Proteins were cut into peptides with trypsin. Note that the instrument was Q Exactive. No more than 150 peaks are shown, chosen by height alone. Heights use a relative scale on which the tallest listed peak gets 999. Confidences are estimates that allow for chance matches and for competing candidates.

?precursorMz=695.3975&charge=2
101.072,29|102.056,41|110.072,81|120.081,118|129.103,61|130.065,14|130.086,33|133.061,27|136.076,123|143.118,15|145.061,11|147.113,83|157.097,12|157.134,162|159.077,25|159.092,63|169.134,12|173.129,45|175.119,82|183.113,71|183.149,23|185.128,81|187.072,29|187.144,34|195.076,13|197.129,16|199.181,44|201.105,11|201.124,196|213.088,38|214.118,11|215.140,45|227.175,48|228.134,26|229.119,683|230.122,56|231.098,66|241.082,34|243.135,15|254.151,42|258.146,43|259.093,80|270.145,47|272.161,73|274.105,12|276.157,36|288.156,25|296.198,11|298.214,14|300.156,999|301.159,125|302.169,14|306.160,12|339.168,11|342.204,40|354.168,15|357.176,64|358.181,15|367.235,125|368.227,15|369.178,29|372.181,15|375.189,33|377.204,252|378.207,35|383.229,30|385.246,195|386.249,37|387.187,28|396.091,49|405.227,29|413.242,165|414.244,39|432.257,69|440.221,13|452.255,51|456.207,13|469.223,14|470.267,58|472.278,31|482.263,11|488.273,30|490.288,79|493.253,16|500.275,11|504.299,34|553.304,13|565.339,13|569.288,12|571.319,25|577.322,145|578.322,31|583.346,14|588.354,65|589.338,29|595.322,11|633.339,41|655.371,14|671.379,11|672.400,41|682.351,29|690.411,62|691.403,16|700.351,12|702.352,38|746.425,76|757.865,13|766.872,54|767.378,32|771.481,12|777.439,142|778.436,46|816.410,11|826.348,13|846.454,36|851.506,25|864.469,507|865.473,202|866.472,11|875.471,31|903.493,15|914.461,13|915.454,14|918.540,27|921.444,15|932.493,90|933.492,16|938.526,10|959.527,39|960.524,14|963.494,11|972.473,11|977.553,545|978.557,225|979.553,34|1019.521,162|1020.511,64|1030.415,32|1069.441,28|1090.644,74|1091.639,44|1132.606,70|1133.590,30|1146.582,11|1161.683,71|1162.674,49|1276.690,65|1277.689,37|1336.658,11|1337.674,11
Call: IDAIISSLSITEK
Certainty: 99%
Modifications: none; Molecular formula: C61H108N14O22; Calculated mass: 1388.7763 Da; Share of listed intensity explained: 67%
Peak identities:
ion	m/z
b3	300.16
b2	229.12
y9	977.55
y8	864.47
y3	377.20
y9 isotope	978.56
y8 isotope	865.47
a2	201.12
a4	385.25
b4	413.24
internal AI-CO	157.13
y5	577.32
y7	777.44
b3 isotope	301.16
y1	147.11
internal AI	185.13
y4	490.29
y10	1090.64
a3	272.16
y11	1161.68
internal TE	231.10
y12	1276.69
y6	690.41
y1-H2O	129.10
b2 isotope	230.12
internal II	227.18
internal ISS-H2O	270.15
y7 isotope	778.44
internal IT	215.14
internal II-CO	199.18
y10 isotope	1091.64
y2-H2O	258.15
immonium E	102.06
y6-H2O	672.40
b4 isotope	414.24
internal TE-H2O	213.09
a4 isotope	386.25
y12 isotope	1277.69
y8-H2O	846.45
y2	276.16
y3 isotope	378.21
internal IT-CO	187.14
y9 2nd isotope	979.55
internal SSLS	375.19
y1-NH3	130.09
y5 isotope	578.32
y4-H2O	472.28
internal DA	187.07
internal ISS	288.16
internal DA-CO	159.08
internal IT-H2O	197.13
internal AII	298.21
internal SIT	302.17
y8 2nd isotope	866.47
Likely also present: EELSGELEVVMR (2+, m/z 695.85): y1 175.12, b2 259.09, y2 306.16, y3 405.23, y4 504.30, y5 633.34, y6 746.43, y7 875.47, y8 932.49, y9 1019.52, y10 1132.61